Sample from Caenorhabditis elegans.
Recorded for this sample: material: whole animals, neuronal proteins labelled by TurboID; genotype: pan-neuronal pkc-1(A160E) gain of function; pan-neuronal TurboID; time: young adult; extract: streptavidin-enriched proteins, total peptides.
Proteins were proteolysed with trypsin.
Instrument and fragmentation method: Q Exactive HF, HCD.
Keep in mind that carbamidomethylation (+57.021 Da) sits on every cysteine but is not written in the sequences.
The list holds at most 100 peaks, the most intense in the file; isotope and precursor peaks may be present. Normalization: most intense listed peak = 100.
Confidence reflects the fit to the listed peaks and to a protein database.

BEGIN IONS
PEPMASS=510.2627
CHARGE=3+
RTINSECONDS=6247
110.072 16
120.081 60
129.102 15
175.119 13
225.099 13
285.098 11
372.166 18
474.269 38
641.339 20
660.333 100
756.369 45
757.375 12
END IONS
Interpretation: SHFVGLDIGEDAIR, 0.99
Elemental formula: C67H105N19O22
Precursor error: -1.2 ppm
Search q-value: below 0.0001
From protein: Methyltransferase domain-containing protein (rips-1, O01593)
Neutral mass: 1527.766 Da
Order taken from the database: S1-H2, V4-L6, G9-E10, D11-I13
Peak labels:
Imm-H: 110.072
Imm-F: 120.081
y(1): 175.119
b(2): 225.099
b(3): 372.166
y(4): 474.269
b(6): 641.339
y(6): 660.333
b(7): 756.369
b(7) 13C: 757.375